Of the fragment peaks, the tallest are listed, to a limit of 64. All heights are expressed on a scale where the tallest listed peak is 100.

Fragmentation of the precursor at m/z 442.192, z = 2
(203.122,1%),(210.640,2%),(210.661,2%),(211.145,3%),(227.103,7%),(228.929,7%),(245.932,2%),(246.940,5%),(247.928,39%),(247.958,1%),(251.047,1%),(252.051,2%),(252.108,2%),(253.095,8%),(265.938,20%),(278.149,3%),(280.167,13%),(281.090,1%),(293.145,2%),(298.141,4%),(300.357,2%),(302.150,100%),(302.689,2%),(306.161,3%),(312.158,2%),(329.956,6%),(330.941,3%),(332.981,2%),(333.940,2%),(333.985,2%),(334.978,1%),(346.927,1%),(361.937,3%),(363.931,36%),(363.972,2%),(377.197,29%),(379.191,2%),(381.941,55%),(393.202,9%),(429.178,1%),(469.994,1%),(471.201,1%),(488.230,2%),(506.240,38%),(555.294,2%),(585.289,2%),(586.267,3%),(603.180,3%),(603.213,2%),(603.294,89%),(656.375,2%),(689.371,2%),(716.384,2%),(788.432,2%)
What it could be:
  S[Phospho]LPEAMR (0.99)
Modifications: phosphorylation on S1 | Calculated monoisotopic mass: 882.3671 Da | Share of listed intensity explained: 59% | Cleavages seen: 5 of 6 | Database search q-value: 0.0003 | Measured neutral mass: 882.369 Da
Peak assignments: 211.15 -> int LP, 227.10 -> int PE, 253.10 -> a2, 280.17 -> b3-H3PO4, 281.09 -> b2, 293.15 -> y5-H2O++, 298.14 -> int PEA, 302.15 -> y5++, 306.16 -> y2, 377.20 -> y3, 393.20 -> parent-H3PO4++, 429.18 -> int PEAM, 488.23 -> y4-H2O, 506.24 -> y4, 585.29 -> y5-H2O, 586.27 -> y5-NH3, 603.29 -> y5, 716.38 -> y6

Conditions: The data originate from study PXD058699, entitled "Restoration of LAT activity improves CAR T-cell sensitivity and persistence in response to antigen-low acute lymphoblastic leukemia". The sample was obtained from Homo sapiens. Recorded for this sample: strain: Jurkat (CD22BBz CAR clone) co-incubated with NALM6; material: cells; time: 15 min co-incubation; extract: phosphopeptides (TiO2 and Fe-NTA enrichment); fraction: high pH fraction 11. Protease used: trypsin. Instrument: Q Exactive HF-X; fragmentation: HCD.